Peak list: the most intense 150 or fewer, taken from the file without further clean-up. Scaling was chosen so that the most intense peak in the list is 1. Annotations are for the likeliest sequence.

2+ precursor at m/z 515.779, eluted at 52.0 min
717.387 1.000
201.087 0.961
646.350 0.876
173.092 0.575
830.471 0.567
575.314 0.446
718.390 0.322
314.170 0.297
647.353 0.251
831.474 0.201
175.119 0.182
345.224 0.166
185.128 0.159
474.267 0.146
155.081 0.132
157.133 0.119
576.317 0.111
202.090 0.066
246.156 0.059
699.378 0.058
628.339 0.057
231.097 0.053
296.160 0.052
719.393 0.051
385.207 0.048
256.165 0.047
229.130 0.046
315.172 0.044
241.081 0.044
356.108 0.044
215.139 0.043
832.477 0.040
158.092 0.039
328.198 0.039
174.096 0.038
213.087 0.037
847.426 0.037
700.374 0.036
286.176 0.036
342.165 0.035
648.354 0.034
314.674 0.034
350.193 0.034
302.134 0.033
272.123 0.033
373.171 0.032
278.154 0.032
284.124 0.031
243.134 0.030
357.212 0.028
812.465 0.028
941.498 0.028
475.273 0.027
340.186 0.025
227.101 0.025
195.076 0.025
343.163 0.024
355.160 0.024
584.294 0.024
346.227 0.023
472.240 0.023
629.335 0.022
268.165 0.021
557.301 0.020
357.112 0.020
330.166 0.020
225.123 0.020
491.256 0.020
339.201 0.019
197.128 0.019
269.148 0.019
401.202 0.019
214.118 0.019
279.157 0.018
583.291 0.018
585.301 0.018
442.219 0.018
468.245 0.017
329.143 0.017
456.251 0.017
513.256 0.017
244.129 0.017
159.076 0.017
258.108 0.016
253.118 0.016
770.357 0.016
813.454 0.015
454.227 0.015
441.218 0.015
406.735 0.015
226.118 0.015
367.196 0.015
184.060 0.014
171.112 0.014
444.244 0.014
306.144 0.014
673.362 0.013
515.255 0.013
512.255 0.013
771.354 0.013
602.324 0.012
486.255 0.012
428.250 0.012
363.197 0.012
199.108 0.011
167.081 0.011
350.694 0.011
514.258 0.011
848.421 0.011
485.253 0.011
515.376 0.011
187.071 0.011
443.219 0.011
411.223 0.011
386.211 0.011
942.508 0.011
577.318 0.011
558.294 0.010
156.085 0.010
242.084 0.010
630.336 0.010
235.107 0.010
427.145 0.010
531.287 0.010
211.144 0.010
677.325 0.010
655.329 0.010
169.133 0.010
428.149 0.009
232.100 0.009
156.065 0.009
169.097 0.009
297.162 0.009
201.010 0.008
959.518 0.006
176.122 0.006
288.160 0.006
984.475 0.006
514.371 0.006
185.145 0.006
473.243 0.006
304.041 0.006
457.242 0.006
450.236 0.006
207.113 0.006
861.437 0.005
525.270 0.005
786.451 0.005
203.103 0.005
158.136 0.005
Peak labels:
* 717.387 = y7
* 201.087 = b2
* 646.350 = y6
* 173.092 = a2
* 830.471 = y8
* 575.314 = y5
* 718.390 = y7 13C
* 314.170 = b3
* 647.353 = y6 13C
* 831.474 = y8 13C
* 175.119 = y1
* 345.224 = y3
* 185.128 = internal LA
* 474.267 = y4
* 157.133 = internal LA-CO
* 576.317 = y5 13C
* 202.090 = b2 13C
* 246.156 = y2
* 699.378 = y7-H2O
* 628.339 = y6-H2O
* 231.097 = internal TE
* 296.160 = b3-H2O
* 719.393 = y7 13C2
* 385.207 = b4
* 256.165 = internal LAA
* 229.130 = y2-NH3
* 315.172 = b3 13C
* 215.139 = internal EL-CO
* 832.477 = y8 13C2
* 158.092 = y1-NH3
* 328.198 = y3-NH3
* 174.096 = a2 13C
* 213.087 = internal TE-H2O
* 286.176 = a3
* 648.354 = y6 13C2
* 350.193 = y7-H2O 2+
* 302.134 = internal ATE
* 373.171 = internal AATE
* 284.124 = internal ATE-H2O
* 243.134 = internal EL
* 357.212 = a4
* 812.465 = y8-H2O
* 941.498 = y9-H2O
* 475.273 = y4 13C
* 346.227 = y3 13C
* 330.166 = internal TEV
* 225.123 = internal EL-H2O
* 401.202 = internal ATEV
* 244.129 = internal AAT
* 406.735 = y8-H2O 2+
* 226.118 = internal AAT-H2O
* 367.196 = b4-H2O
* 171.112 = internal VA
* 350.694 = y7-H2O 2+ 13C
* 386.211 = b4 13C
* 942.508 = y9-H2O 13C
* 577.318 = y5 13C2
* 232.100 = internal TE 13C
* 297.162 = b3-H2O 13C
* 959.518 = y9
* 176.122 = y1 13C
* 288.160 = y5 2+
* 457.242 = y4-NH3
* 203.103 = internal TE-CO
* 158.136 = internal LA-CO 13C
Candidate sequences:
- AELAATEVAR, 99%
Mods: none; Intensity explained: 84%; Bonds covered: 9 of 9; Measured neutral mass: 1029.543 Da; Order taken from the database: none

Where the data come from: Species listed for the study: Alteromonas macleodii and Ruegeria pomeroyi DSS-3. Conditions of this sample: strain: DSS-3; material: cells; medium: acetate. The digestion used trypsin. Data acquired on Orbitrap Fusion.